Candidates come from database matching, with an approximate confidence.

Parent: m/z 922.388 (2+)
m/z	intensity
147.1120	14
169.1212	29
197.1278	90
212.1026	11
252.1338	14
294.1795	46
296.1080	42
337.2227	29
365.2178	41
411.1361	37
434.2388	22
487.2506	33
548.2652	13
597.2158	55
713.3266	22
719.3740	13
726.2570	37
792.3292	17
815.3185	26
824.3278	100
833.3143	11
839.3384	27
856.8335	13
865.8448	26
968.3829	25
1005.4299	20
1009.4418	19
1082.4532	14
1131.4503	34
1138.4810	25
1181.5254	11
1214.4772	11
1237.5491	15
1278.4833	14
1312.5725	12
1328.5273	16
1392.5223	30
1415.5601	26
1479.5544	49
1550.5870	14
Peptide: [+26.0157]-LGPASNM[+15.9949]YELEWDC[+45.9877]K, probability 0.80
Precursor neutral mass: 1842.761 Da
Matched peaks: 147.1120 = y1; 197.1278 = b2; 294.1795 = b3; 296.1080 = y2; 337.2227 = a4; 365.2178 = b4; 411.1361 = y3; 434.2388 = b5-H2O; 597.2158 = y4; 713.3266 = b7; 726.2570 = y5; 792.3292 = y13-CH4SO++; 815.3185 = y13-H2O++; 824.3278 = y13++; 839.3384 = y6; 968.3829 = y7; 1005.4299 = b9; 1131.4503 = y8; 1214.4772 = y9-CH4SO; 1278.4833 = y9; 1328.5273 = y10-CH4SO; 1392.5223 = y10; 1415.5601 = y11-CH4SO; 1479.5544 = y11; 1550.5870 = y12

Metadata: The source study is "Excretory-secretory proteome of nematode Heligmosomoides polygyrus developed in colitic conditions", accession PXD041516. The sample analysed here came from Heligmosomoides polygyrus bakeri. L4 larvae collected 6 days post infection, cultured in vitro by sex; excretory-secretory proteins trypsin digested; LC-MS/MS on LTQ Orbitrap Elite (HCD); Mascot search against NCBInr Nematoda. Sample conditions: material: excretory-secretory products; time: L4 stage (6 days post infection). The protein sample was treated with trypsin for digestion. Recorded on LTQ Orbitrap Elite.